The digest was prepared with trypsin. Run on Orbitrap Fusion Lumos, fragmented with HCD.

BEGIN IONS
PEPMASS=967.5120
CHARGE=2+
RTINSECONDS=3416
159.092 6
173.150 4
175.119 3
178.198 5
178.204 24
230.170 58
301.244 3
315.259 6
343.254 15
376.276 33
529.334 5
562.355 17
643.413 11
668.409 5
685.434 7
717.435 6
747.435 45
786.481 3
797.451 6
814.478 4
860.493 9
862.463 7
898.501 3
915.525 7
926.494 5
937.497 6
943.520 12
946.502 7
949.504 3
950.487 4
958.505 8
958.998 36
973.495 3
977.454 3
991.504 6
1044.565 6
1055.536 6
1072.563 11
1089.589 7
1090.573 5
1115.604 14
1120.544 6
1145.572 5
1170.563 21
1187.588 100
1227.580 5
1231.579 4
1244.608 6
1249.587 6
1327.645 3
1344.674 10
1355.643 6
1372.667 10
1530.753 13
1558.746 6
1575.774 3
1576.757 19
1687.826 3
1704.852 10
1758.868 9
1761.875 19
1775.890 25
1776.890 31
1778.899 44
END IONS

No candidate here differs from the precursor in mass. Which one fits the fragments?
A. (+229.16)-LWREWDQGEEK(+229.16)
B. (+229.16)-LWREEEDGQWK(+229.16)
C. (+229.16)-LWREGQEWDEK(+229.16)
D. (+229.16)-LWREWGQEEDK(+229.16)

Select B ((+229.16)-LWREEEDGQWK(+229.16)). b and y ion matches: 9 for A, 17 for B, 8 for C and 8 for D.

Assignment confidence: 99%
Labelled peaks:
- y1, 376.276
- y2, 562.355
- y4, 747.435
- y5, 862.463
- y6, 991.504
- y7, 1120.544
- y8, 1249.587
- b1, 343.254
- b2, 529.334
- b3, 685.434
- b4, 814.478
- b5, 943.520
- b6, 1072.563
- b7, 1187.588
- b8, 1244.608
- b9, 1372.667
- b10, 1558.746
- y6-H2O, 973.495
- y8-H2O, 1231.579
- b3-NH3, 668.409
- b4-NH3, 797.451
- b5-NH3, 926.494
- b6-NH3, 1055.536
- b7-NH3, 1170.563
- b8-NH3, 1227.580
- b9-NH3, 1355.643
- a1, 315.259
- a4, 786.481
- a5, 915.525
- a6, 1044.565
- a9, 1344.674
- a10, 1530.753
- p-H2O^2, 958.505
- p-NH3^2, 958.998
- imm(W), 159.092
- intact tag, 230.170